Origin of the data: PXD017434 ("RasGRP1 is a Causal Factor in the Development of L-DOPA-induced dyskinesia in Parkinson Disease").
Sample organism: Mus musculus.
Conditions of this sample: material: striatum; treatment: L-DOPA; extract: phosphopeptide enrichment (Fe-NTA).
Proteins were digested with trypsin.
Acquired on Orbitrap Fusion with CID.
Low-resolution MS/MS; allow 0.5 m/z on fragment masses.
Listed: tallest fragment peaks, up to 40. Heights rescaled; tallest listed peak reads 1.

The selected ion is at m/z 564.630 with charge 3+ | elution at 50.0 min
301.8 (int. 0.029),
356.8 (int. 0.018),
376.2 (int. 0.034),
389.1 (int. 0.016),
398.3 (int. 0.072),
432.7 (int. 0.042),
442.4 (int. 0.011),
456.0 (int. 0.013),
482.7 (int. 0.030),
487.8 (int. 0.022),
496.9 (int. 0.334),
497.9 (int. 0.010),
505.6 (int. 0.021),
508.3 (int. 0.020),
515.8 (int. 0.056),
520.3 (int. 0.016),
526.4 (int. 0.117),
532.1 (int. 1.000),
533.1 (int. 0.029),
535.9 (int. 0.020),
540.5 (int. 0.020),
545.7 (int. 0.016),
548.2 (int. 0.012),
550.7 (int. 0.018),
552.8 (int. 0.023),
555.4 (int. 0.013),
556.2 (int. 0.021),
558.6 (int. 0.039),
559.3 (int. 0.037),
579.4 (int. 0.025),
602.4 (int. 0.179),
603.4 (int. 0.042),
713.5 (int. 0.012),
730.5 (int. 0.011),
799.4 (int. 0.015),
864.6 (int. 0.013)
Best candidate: [+229.1629]-IVHSES[+79.9663]QPEK[+229.1629] - low, 55%; alternatively [+229.1629]-IVHS[+79.9663]ESQPEK[+229.1629] - low, 45%
The site of the modification is ambiguous.
Protein match: Protein Shroom2 (Shroom2, A2ALU4)
Neutral mass: 1690.868 Da
Ion assignments for the first candidate: 301.8 is y3²⁺, 376.2 is y1, 398.3 is b5²⁺, 432.7 is b6-H3PO4²⁺, 496.9 is b7-H3PO4²⁺, 532.1 is precursor-H3PO4³⁺, 579.4 is b3, 602.4 is y3, 603.4 is y3 isotope